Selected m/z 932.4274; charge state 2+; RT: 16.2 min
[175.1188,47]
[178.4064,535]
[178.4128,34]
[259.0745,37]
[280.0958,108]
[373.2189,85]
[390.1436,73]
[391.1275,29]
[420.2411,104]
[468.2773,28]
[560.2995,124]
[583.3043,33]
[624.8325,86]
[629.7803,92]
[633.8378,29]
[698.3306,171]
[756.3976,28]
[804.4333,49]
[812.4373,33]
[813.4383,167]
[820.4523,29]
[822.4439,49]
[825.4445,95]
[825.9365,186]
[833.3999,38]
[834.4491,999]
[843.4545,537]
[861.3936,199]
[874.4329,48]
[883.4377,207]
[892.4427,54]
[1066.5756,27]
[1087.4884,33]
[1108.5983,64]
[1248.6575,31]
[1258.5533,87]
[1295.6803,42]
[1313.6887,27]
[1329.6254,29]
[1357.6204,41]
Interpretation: [+304.2071]-YDDYPENGVVQM[+15.9949]N (high)
Formula: C74[13C]7H119N17[15N]2O29S
Calculated mass: 1862.8317 Da
Precursor mass error: +4.6 ppm
Explained intensity: 18%
Bond coverage: 8 of 12
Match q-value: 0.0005
Source protein: E3 ubiquitin-protein ligase UHRF1 (UHRF1, Q96T88)
Residues: 188-200
Species: Homo sapiens
Observed mass: 1862.840 Da
Peptide ends: one end was not made by the enzyme
Residues the ladder does not order: P5-E6, N7-G8, V10-Q11, M12-N13
Fragment annotation: 861.3936 (b4) | 698.3306 (b3) | 280.0958 (y2) | 1258.5533 (b8) | 390.1436 (y3-H2O) | 1357.6204 (b9) | 833.3999 (a4) | 1087.4884 (b6) | 583.3043 (b2) | 391.1275 (y3-NH3) | 1329.6254 (a9) | 468.2773 (b1)

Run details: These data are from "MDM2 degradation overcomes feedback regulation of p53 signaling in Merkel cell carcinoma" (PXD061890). Species of origin: Homo sapiens. Enzyme: trypsin. The instrument was Orbitrap Fusion Lumos, and the fragmentation method was HCD.